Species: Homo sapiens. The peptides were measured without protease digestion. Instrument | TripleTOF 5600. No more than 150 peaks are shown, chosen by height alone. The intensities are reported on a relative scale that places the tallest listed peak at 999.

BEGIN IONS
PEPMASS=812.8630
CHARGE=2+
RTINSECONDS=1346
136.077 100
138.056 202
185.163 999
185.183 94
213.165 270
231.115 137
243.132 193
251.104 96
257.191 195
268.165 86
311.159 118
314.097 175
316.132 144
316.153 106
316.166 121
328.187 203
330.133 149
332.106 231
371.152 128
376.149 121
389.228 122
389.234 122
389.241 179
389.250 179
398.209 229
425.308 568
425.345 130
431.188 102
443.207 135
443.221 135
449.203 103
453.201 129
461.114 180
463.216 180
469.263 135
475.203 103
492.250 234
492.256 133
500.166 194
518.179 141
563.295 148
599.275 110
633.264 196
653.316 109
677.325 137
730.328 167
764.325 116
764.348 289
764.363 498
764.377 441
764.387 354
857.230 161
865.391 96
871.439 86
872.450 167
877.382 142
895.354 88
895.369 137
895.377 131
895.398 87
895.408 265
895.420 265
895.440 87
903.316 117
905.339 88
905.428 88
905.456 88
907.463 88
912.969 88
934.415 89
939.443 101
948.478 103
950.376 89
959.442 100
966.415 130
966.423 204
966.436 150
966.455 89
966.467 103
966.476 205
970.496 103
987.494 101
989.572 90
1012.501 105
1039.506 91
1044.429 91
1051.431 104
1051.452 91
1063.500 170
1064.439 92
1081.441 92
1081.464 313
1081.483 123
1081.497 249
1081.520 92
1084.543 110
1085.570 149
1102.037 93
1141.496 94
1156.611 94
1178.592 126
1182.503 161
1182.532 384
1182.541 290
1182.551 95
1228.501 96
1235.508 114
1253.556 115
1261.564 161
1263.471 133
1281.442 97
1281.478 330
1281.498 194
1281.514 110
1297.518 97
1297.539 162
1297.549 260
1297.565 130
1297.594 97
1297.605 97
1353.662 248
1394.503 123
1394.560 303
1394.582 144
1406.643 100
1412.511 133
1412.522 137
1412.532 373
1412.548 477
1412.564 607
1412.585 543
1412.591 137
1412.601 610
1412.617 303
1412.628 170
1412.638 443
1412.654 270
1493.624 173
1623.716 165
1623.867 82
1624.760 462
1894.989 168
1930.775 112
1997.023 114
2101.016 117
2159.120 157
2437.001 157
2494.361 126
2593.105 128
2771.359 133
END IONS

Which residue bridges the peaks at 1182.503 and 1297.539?
The residue mass of aspartate (D) is 115.027, which matches the gap of 115.036.

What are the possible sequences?
LVDDTDAMSNACKEL
Match probability: 99%

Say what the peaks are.
185.163 a2, 243.132 y2-H2O, 314.097 int. DDT-H2O, 328.187 b3, 332.106 int. DDT, 389.241 y3, 443.207 b4, 475.203 y9-NH3²⁺, 492.250 y4, 563.295 y5, 677.325 y6, 730.328 b7, 764.363 y7, 877.382 y8-H2O, 895.408 y8, 966.436 y9, 1044.429 b10-H2O, 1064.439 y10-NH3, 1081.464 y10, 1182.503 y11, 1297.539 y12, 1394.560 y13-H2O, 1412.564 y13, 1493.624 b14

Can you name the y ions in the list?
y3, y4, y5, y6, y7, y8, y9, y10, y11, y12 and y13.